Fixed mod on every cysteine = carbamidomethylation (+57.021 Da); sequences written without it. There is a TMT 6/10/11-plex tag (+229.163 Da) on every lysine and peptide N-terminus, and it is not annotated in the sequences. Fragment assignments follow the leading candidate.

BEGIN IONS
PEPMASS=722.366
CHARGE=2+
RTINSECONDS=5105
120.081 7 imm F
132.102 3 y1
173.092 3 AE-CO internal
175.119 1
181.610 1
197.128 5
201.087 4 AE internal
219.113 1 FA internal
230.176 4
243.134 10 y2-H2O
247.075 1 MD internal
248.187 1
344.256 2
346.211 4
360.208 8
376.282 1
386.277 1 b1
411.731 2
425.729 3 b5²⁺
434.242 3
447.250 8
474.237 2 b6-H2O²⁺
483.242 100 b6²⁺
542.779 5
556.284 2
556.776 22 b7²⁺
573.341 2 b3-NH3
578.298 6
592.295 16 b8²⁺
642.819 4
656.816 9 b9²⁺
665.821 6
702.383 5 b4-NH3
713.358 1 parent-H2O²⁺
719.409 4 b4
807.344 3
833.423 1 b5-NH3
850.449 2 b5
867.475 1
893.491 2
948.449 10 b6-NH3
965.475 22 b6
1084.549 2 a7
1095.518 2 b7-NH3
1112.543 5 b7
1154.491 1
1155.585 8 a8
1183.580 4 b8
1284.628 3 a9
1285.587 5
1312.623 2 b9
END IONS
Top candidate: RGFEMDFAEL - 99%
Modifications: only the fixed ones
Monoisotopic mass: 1442.7067 Da
Matched intensity: 77%
Cleavages seen: 7 of 9
Termini: one end was not made by the enzyme
Order not shown by the fragments: G2-E4

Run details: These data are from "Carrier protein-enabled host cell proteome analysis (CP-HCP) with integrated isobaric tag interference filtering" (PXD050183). Organism(s): Escherichia coli. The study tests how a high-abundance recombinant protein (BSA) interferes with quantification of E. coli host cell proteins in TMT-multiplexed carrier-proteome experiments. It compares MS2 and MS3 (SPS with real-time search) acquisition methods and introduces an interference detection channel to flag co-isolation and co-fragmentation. Recorded for this sample: strain: DH5-alpha; material: cell lysate digest; medium: LB broth. Protease for the digest: trypsin. The instrument in this experiment was Orbitrap Fusion; ions were fragmented by HCD.